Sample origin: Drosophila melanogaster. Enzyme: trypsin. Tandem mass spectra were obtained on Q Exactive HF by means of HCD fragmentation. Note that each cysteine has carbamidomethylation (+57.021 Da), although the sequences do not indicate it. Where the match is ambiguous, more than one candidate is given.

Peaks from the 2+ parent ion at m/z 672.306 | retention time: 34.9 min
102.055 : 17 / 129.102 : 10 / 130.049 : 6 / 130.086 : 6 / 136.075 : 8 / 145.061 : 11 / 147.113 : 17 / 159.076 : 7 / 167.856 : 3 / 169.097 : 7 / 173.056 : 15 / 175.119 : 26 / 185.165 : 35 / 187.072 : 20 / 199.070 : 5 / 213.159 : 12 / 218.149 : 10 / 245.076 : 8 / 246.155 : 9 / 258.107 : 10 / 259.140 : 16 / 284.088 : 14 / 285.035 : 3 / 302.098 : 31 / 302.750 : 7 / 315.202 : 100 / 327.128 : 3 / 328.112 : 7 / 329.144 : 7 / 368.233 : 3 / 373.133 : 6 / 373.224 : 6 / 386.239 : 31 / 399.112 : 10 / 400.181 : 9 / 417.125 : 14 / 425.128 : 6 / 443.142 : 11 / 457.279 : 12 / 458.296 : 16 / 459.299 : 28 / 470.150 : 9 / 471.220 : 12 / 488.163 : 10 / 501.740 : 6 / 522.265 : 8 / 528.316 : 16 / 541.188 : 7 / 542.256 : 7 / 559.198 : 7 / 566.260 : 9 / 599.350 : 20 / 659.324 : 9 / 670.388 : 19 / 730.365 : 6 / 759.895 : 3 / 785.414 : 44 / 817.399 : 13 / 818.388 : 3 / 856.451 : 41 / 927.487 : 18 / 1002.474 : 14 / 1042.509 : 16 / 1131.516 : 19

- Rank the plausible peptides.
  #1 DGEDAADAAAAAPAK (near certain, 99%)

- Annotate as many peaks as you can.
  315.20 [y3], 785.41 [y9], 856.45 [y10], 302.10 [b3], 386.24 [y4], 599.35 [y7], 187.07 [internal GE], 670.39 [y8], 927.49 [y11], 102.06 [imm E], 147.11 [y1], 528.32 [y6], 1042.51 [y12], 173.06 [b2], 284.09 [b3-H2O], 417.13 [b4], 457.28 [y5], 145.06 [a2], 488.16 [b5], 129.10 [y1-H2O], 399.11 [b4-H2O], 218.15 [y2], 258.11 [internal DAA], 470.15 [b5-H2O], 245.08 [internal ED], 559.20 [b6], 329.14 [internal AADA], 159.08 [internal GE-CO], 169.10 [internal AP], 541.19 [b6-H2O], 373.13 [internal GEDA], 130.09 [y1-NH3]

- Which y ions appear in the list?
  y1, y2, y3, y4, y5, y6, y7, y8, y9, y10, y11 and y12.

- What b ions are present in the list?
  b2, b3, b4, b5 and b6.

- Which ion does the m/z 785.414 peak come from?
  The peak at m/z 785.414 comes from y9, that is, the last 9 residues (DAAAAAPAK), charge 1+.

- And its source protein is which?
  Bacchus (Bacc, Q9VQF7), residues 57 to 71.